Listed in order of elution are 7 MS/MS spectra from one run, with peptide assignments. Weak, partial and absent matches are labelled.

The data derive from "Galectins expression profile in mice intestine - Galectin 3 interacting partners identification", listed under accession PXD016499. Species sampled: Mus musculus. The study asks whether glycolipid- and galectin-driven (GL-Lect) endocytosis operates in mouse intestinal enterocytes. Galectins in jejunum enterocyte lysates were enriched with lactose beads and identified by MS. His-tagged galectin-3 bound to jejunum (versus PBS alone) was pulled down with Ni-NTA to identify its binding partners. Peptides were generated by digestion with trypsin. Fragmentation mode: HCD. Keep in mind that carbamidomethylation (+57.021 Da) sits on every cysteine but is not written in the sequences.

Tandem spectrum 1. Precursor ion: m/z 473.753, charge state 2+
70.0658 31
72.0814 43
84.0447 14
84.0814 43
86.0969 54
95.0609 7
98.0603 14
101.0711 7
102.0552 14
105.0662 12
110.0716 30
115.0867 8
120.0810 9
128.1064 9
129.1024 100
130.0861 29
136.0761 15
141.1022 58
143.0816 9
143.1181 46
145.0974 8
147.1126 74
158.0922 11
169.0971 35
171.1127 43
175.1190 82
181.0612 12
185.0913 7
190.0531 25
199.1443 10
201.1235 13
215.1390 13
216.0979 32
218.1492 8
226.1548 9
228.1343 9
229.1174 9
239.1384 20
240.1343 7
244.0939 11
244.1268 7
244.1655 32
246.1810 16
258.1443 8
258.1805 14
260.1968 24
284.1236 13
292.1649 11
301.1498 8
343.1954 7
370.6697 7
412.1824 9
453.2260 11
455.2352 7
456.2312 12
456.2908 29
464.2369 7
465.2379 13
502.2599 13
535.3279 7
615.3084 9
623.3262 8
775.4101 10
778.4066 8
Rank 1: (+26.02)-AADQYKPK
Conf.: 0.85
Theoretical neutral mass: 945.4920 Da; Matched intensity: 40%; Backbone bonds with an ion: 6 of 7; Protein: Fatty acid synthase (Fasn, P19096); Species: Mus musculus; Precursor neutral mass: 945.491 Da
Labelled peaks: {"129.1024": "y1-18", "147.1126": "y1", "141.1022": "a2", "84.0814": "immonium K-17", "169.0971": "b2", "244.1655": "y2", "70.0658": "immonium P", "130.0861": "y1-17", "136.0761": "immonium Y", "84.0447": "immonium Q-17", "98.0603": "b1", "465.2379": "parent-17^2+", "284.1236": "b3", "226.1548": "y2-18", "412.1824": "b4", "778.4066": "y6", "101.0711": "immonium Q", "535.3279": "y4"}

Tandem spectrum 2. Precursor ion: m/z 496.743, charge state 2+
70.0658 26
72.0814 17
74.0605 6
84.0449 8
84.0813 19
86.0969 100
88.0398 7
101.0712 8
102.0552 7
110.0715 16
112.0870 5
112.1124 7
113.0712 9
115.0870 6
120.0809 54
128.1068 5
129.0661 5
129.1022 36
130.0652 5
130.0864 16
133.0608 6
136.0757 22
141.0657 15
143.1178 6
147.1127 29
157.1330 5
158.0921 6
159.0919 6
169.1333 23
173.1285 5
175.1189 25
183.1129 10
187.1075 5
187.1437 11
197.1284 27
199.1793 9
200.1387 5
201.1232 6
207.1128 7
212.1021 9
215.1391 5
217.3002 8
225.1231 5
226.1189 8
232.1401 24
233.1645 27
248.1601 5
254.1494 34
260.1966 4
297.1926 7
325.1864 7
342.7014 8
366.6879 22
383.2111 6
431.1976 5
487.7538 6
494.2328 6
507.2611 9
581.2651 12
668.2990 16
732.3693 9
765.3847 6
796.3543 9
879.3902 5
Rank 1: (+26.02)-LGGASSFDGR
Conf.: 0.75
Precursor neutral mass: 991.471 Da
Labelled peaks: {"86.0969": "immonium L/I", "120.0809": "immonium F", "254.1494": "b3", "197.1284": "b2", "175.1189": "y1", "232.1401": "y2", "169.1333": "a2", "668.2990": "y6", "581.2651": "y5", "796.3543": "y8", "101.0712": "int. GA-28", "325.1864": "b4", "112.1124": "a1", "297.1926": "a4", "88.0398": "immonium D", "494.2328": "y4", "158.0921": "y1-17", "112.0870": "immonium R-17", "129.0661": "int. GA"}

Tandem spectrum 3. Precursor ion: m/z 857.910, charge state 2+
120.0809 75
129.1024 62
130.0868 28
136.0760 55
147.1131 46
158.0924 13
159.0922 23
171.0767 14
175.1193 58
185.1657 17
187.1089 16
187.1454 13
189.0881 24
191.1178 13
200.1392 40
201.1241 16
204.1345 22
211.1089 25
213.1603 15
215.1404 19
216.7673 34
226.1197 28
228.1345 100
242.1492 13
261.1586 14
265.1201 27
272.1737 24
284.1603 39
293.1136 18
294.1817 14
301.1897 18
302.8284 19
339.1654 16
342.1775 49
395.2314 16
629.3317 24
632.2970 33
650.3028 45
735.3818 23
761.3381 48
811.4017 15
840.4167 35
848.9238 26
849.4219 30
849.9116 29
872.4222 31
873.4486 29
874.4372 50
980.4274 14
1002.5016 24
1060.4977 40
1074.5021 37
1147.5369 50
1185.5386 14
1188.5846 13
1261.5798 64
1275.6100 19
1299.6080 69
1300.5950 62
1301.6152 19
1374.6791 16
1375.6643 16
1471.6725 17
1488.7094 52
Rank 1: STLNPQW(+15.99)NESFTFK
Conf.: 0.75
Precursor neutral mass: 1713.805 Da
Labelled peaks: {"120.0809": "immonium F", "1299.6080": "y10", "129.1024": "y1-18", "147.1131": "y1", "650.3028": "y10^2+", "284.1603": "b3-18", "1074.5021": "y8", "872.4222": "y7", "130.0868": "y1-17", "629.3317": "y5", "189.0881": "b2", "159.0922": "immonium W", "395.2314": "y3", "1185.5386": "y9-17", "294.1817": "y2", "171.0767": "b2-18"}

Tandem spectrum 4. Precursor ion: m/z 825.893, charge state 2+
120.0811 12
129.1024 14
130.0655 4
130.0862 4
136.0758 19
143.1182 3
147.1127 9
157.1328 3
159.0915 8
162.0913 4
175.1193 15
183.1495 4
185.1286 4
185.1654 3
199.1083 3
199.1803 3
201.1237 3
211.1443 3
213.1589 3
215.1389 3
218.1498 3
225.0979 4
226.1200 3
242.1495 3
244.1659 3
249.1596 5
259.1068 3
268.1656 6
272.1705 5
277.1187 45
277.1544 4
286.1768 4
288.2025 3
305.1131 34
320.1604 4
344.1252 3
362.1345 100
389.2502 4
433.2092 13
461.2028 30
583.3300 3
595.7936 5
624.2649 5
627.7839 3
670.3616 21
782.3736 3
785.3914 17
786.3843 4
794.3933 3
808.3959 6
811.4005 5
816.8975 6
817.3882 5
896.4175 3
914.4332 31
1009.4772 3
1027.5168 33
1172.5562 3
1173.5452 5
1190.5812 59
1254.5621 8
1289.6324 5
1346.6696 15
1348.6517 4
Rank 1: (+26.02)-DYGVYLEDSGHTLR
Conf.: 0.85
Theoretical neutral mass: 1649.7685 Da; Matched intensity: 73%; Backbone bonds with an ion: 11 of 13; Protein: Peroxiredoxin-4 (Prdx4, O08807); Species: Mus musculus; Precursor neutral mass: 1649.771 Da
Labelled peaks: {"362.1345": "b3", "1190.5812": "y10", "277.1187": "a2", "305.1131": "b2", "1027.5168": "y9", "914.4332": "y8", "461.2028": "b4", "670.3616": "y6", "136.0758": "immonium Y", "785.3914": "y7", "175.1193": "y1", "1346.6696": "y12", "433.2092": "a4", "624.2649": "b5", "595.7936": "y10^2+", "249.1596": "int. YL-28", "1173.5452": "y10-17", "389.2502": "y3", "277.1544": "int. YL", "320.1604": "int. YGV", "583.3300": "y5", "344.1252": "b3-18", "288.2025": "y2", "896.4175": "y8-18", "215.1389": "int. TL"}

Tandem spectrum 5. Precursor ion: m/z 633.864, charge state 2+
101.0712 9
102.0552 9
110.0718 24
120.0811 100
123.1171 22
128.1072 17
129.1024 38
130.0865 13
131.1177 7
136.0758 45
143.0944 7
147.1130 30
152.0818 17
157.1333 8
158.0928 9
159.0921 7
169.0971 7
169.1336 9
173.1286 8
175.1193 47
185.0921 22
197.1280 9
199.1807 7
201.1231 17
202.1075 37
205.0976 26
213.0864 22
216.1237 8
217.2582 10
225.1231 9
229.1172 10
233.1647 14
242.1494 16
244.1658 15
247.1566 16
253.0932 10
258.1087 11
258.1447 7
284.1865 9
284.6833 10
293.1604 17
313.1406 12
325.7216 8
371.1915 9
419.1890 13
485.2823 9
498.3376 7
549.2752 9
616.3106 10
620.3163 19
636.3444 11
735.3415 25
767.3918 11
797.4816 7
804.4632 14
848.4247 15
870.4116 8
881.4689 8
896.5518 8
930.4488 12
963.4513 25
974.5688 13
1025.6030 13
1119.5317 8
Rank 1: (+42.01)-HLGLPVFNTVK
Conf.: 0.35
Precursor neutral mass: 1265.713 Da
Labelled peaks: {"120.0811": "immonium F", "129.1024": "y1-18", "147.1130": "y1", "110.0718": "immonium H", "152.0818": "a1", "293.1604": "b2", "804.4632": "y7", "974.5688": "y9", "130.0865": "y1-17"}

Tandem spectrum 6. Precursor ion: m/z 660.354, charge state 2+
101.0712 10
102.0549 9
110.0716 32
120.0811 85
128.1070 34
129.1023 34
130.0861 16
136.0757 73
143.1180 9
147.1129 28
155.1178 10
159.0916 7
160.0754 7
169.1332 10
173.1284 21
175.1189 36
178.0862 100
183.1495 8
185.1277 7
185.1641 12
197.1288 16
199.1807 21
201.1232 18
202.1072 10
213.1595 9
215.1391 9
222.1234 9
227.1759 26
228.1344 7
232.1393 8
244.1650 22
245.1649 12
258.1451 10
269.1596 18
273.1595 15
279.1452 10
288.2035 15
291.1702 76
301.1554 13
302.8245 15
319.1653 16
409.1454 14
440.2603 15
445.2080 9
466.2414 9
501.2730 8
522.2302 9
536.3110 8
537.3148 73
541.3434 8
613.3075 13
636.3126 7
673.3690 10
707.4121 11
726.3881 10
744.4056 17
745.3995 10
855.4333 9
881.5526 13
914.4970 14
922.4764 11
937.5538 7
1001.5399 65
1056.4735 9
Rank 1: (+42.01)-YLSGIAHFLEK
Conf.: 0.80
Precursor neutral mass: 1318.693 Da
Labelled peaks: {"178.0862": "a1", "120.0811": "immonium F", "291.1702": "a2", "136.0757": "immonium Y", "1001.5399": "y9", "129.1023": "y1-18", "110.0716": "immonium H", "147.1129": "y1", "173.1284": "int. LS-28", "201.1232": "int. LS", "744.4056": "y6", "130.0861": "y1-17", "319.1653": "b2", "914.4970": "y8", "301.1554": "b2-18", "726.3881": "y6-18", "673.3690": "y5", "258.1451": "y2-18", "445.2080": "b4-18", "466.2414": "b8^2+", "102.0549": "immonium E", "501.2730": "y9^2+", "536.3110": "y4", "185.1277": "int. IA"}

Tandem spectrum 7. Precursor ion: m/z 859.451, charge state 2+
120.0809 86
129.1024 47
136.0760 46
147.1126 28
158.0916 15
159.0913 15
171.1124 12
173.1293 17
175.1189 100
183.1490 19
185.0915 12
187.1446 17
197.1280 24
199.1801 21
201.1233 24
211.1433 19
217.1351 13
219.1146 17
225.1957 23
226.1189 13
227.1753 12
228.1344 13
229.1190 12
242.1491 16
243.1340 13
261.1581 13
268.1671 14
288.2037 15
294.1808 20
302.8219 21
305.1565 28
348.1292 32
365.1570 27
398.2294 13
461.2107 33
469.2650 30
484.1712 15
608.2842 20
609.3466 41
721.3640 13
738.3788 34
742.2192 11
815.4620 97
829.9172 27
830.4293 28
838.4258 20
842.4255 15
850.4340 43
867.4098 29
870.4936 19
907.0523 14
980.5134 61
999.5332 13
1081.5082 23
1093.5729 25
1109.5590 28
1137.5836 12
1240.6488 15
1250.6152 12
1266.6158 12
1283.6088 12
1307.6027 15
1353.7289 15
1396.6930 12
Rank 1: RGELFLLEESSIFR, carrying a sodium ion in place of a proton (+21.982 Da) at an undetermined site
Conf.: 0.90
Protein: Rho guanine nucleotide exchange factor 16 (Arhgef16, Q3U5C8); Species: Mus musculus; Precursor neutral mass: 1716.887 Da
Labelled peaks: {"175.1189": "y1", "120.0809": "immonium F", "980.5134": "b8", "850.4340": "parent-18^2+", "609.3466": "y5", "738.3788": "b6", "461.2107": "b4-17", "348.1292": "b3-17", "867.4098": "y7", "305.1565": "y2-17", "1109.5590": "b9", "365.1570": "b3", "1093.5729": "y9", "201.1233": "int. SI", "199.1801": "int. LL-28", "608.2842": "b5-17", "1240.6488": "y10", "158.0916": "y1-17", "1353.7289": "y11", "721.3640": "b6-17", "261.1581": "int. LF", "243.1340": "int. LE", "1283.6088": "b11", "227.1753": "int. LL", "1266.6158": "b11-17", "1396.6930": "b12"}